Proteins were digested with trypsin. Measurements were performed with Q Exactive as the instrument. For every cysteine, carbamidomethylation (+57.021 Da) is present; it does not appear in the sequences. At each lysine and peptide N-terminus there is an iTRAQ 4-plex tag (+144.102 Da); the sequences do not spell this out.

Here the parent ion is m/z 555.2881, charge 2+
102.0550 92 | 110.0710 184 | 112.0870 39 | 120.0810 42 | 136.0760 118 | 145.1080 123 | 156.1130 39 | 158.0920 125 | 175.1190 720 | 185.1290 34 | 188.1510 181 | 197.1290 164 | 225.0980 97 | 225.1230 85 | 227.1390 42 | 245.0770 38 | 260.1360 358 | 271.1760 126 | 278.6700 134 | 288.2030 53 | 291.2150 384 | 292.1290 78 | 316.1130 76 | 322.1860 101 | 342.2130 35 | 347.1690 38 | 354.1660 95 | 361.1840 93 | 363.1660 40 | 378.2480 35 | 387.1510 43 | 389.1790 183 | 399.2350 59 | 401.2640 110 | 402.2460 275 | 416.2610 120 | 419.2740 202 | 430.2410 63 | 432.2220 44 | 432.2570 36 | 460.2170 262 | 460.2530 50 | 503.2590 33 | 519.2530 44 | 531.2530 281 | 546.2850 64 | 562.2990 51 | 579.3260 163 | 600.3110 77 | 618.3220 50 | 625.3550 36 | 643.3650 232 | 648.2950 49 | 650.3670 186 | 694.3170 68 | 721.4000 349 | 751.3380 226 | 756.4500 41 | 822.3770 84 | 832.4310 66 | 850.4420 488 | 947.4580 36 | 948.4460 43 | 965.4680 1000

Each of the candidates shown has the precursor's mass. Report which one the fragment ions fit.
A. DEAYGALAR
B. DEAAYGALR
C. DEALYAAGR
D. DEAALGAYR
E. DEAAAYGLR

Option B. Tally of matched b and y ions: 8 for A, 14 for B, 7 for C, 9 for D and 11 for E.

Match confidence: 0.99
Peaks accounted for: 175.1190 is y1 | 850.4420 is y8 | 260.1360 is b1 | 721.4000 is y7 | 531.2530 is b4 | 460.2170 is b3 | 751.3380 is b6 | 650.3670 is y6 | 389.1790 is b2 | 579.3260 is y5 | 271.1760 is y2-NH3 | 158.0920 is y1-NH3 | 145.1080 is cleaved tag | 416.2610 is y4 | 136.0760 is Y immonium | 361.1840 is a2 | 102.0550 is E immonium | 822.3770 is b7 | 292.1290 is AYG internal | 694.3170 is b5 | 832.4310 is y8-H2O | 546.2850 is parent-H2O 2+ | 399.2350 is y4-NH3 | 288.2030 is y2 | 562.2990 is y5-NH3 | 432.2220 is a3 | 363.1660 is AAYG internal | 112.0870 is R-NH3 immonium | 342.2130 is y3-NH3 | 185.1290 is AL internal | 503.2590 is a4